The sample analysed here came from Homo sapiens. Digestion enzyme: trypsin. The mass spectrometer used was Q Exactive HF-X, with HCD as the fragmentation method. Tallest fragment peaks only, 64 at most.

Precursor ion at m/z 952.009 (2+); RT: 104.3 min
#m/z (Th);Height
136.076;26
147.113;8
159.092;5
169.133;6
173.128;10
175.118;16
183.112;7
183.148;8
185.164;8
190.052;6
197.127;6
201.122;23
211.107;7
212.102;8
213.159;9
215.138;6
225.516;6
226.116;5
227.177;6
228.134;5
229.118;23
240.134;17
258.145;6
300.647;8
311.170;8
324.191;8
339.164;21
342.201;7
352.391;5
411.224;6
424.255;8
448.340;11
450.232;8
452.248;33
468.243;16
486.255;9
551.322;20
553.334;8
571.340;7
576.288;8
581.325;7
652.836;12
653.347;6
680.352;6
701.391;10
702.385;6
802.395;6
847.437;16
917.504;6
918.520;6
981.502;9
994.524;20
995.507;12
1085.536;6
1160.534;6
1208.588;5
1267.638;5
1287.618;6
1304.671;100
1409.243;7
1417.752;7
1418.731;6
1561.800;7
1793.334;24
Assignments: 175.118 [y1] | 201.122 [a2] | 211.107 [b2-H2O] | 229.118 [b2] | 240.134 [internal-LGS-H2O] | 258.145 [internal-LGS] | 311.170 [internal-PNV] | 324.191 [b3-H2O] | 342.201 [b3] | 424.255 [internal-LPNV] | 468.243 [b5-H2O] | 486.255 [b5] | 576.288 [y5] | 581.325 [b6-H2O] | 652.836 [y12(2+)] | 847.437 [y8] | 994.524 [y9] | 1304.671 [y12] | 1417.752 [y13] | 1561.800 [y15]
Top hit: EVLGSLPNVFSALCLNAR (high, 90%)
PTMs: none
Formula: C84H139N23O25S
Share of listed intensity explained: 45%
Bonds covered: 8 of 17
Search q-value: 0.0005
Residues the ladder does not order: E1-V2, G4-S5, P7-V9, S11-L13, C14-A17